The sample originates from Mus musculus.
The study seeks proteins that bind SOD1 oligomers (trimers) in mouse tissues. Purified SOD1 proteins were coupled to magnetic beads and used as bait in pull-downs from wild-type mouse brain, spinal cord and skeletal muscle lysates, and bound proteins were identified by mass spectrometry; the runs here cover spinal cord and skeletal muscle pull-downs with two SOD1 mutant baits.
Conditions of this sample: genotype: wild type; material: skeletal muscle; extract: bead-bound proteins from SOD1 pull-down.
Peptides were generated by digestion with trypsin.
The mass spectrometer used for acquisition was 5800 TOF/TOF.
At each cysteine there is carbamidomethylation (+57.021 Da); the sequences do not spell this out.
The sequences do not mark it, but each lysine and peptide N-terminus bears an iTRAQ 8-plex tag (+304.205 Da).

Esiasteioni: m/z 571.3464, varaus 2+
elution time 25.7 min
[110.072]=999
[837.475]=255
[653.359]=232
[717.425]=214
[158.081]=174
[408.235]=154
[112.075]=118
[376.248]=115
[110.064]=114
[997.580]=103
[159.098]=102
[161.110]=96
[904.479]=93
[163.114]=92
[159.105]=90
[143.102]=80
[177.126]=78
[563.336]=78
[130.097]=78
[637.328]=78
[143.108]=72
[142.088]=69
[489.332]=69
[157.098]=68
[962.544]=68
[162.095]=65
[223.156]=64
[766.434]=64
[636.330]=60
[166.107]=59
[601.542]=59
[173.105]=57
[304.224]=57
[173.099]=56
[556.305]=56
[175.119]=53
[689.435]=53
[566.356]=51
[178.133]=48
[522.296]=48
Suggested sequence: ALPMHIR [0.98]
Modified residues: only the fixed ones | Molecular formula: C44[13C]7H88N15[15N]O11S | Error: +3.3 ppm | Bonds covered: 5 of 6 | From protein: Beta-lactoglobulin (LGB, P02754) | Species: Bos taurus | Neutral mass: 1140.678 Da | Order not fixed by the main ion series: H5-I6
Identified fragments: 175.12: y1; 556.31: y4; 653.36: y5; 766.43: y6; 376.25: b1; 489.33: b2; 717.43: b4; 408.24: y3-17; 636.33: y5-17; 689.44: a4; 110.07: immonium H